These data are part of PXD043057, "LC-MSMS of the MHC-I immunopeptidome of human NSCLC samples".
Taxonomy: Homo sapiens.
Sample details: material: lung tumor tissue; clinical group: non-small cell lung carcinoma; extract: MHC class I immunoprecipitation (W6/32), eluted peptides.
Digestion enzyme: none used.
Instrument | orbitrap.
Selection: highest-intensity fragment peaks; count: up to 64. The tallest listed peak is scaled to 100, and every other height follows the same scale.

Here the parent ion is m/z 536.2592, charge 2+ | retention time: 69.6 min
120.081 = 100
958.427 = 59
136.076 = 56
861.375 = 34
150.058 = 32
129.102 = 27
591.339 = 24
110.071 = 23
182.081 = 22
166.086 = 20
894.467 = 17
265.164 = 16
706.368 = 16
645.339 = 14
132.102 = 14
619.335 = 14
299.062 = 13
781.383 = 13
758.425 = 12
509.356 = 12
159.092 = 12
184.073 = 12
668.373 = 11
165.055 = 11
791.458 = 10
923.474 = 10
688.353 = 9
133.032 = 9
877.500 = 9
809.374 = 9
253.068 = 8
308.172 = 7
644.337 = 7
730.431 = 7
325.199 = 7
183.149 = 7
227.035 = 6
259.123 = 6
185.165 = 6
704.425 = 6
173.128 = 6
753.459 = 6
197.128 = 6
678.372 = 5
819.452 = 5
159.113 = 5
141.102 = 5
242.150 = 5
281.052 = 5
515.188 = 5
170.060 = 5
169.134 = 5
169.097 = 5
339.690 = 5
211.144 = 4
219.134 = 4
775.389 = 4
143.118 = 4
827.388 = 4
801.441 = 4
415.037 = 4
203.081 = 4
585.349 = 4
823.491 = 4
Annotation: 150.058 = y1 +M, 253.068 = y2 +C, 861.375 = y7, 958.427 = y8 +P, 211.144 = b2 +LP, 585.349 = b5 +ARF, 819.452 = b7 +FS, 801.441 = b7-18, 183.149 = a2, 791.458 = a7, 325.199 = int(PAR), 619.335 = int(PARFF), 706.368 = int(PARFFS), 120.081 = immonium F
Ranking:
#1 LPARFFSCM, probability 0.99
Modifications: none
Formula: C49H74N12O11S2
Error: -0.3 ppm
Backbone bonds with an ion: 5 of 8
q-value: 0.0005
Protein: NAD-dependent protein deacetylase sirtuin-2 (SIRT2, Q8IXJ6)
Residues: 239-247
Residues the ladder does not order: A3-F5, F6-S7